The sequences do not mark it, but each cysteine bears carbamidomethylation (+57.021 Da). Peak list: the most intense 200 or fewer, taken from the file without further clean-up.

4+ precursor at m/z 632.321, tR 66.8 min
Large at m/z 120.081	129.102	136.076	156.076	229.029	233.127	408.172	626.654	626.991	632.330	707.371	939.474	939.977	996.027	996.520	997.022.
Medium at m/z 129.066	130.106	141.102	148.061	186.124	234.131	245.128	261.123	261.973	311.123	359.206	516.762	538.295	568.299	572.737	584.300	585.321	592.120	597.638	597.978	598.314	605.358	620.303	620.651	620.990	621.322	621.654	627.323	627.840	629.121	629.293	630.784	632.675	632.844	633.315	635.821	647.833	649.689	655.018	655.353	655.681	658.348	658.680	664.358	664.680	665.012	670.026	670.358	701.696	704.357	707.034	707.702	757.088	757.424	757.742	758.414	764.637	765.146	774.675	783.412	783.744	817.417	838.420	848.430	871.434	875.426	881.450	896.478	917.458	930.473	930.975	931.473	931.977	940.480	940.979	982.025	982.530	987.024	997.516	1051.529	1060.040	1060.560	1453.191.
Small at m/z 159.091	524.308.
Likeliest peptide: KGPSVDWGKIQRPPEDSIQPYE (highly likely, 90%)
Modified residues: none
Molecular formula: C113H172N30O36
Explained intensity: 43%
Bond coverage: 8 of 21
From protein: UTP--glucose-1-phosphate uridylyltransferase (UGP2, Q16851)
Observed mass: 2525.255 Da
Residues the ladder does not order: K1-G2, P3-D6, W7-D16
Interpreted peaks: immonium Y 136.08, y1 148.06, immonium W 159.09, b2 186.12, y2 311.12, y3 408.17, b6 584.30, b16^3+ 597.64, b16^3+ 13C 597.98, b16^3+ 13C2 598.31, b17^3+ 626.65, b17^3+ 13C 626.99, b17^3+ 13C2 627.32, b18^3+ 664.36, b19^3+ 707.03, b19^3+ 13C 707.37, b19^3+ 13C2 707.70, b17-18^2+ 930.47, b17-18^2+ 13C 930.98, b17-18^2+ 13C2 931.47, b17-18^2+ 13C3 931.98, b17^2+ 939.47, b17^2+ 13C 939.98, b17^2+ 13C2 940.48, b17^2+ 13C3 940.98, b18-18^2+ 987.02, b18^2+ 996.03, b18^2+ 13C 996.52, b18^2+ 13C2 997.02, b18^2+ 13C3 997.52, b19-17^2+ 1051.53, b19^2+ 1060.04

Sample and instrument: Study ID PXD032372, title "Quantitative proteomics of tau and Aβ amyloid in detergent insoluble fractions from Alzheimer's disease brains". Sample origin: Homo sapiens. Proteolysis was carried out with Lys-N. Fragment spectra were generated by HCD and measured on Orbitrap Eclipse.